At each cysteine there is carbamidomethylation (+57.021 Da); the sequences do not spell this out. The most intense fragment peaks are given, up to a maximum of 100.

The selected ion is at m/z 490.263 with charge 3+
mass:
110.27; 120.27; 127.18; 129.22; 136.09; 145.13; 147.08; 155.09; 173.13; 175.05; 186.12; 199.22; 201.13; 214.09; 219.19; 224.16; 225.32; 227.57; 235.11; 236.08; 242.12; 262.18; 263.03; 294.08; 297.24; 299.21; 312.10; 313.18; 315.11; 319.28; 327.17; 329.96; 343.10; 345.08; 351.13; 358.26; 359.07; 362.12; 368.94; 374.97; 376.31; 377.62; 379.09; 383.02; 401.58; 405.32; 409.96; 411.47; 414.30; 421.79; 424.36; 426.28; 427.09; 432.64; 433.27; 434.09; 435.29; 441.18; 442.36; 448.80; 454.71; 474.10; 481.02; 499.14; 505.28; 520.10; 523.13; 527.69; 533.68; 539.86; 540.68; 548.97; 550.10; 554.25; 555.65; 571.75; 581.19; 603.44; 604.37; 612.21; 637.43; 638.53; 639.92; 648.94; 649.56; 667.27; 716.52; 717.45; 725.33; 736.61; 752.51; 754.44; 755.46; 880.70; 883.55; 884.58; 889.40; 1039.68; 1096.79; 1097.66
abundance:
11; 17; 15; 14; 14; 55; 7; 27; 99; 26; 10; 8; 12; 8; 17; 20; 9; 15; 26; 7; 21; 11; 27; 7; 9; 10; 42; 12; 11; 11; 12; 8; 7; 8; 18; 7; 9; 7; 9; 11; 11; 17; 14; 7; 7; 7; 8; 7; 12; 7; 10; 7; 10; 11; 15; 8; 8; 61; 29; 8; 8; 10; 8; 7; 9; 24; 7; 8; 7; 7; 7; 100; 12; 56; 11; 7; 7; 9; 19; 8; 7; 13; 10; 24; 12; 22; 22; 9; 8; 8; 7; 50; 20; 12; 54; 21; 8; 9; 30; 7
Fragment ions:
  548.97 y10^2
  173.13 b2
  441.18 y3
  554.25 y4
  145.13 a2
  883.55 y7
  754.44 y6
  312.10 y2
  1096.79 y10
  155.09 b2-H2O
  175.05 y1
  648.94 y12^2
  520.10 y9^2
  667.27 y5
  242.12 b3-H2O
  884.58 y7 iso1
  755.46 y6 iso1
  1039.68 y9
  1097.66 y10 iso1
  401.58 b9^2
  539.86 y10-H2O^2
  358.26 b8^2
Shortlist:
#1 ATSLGGVESLIEHR - 99%
Elemental formula: C62H105N19O22 | Monoisotopic mass: 1467.7682 Da | Explained intensity: 47% | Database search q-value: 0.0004 | Neutral mass: 1467.767 Da | Stretches of unproven order: A1-T2, S3-L4, G6-V7

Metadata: Origin (species): Methylorubrum extorquens PA1. The sample: strain: PA1; material: bacterial cells. Protease used: trypsin. Fragmentation by HCD; spectra measured on Orbitrap Fusion. MS2 resolution: low (0.5 m/z tolerance).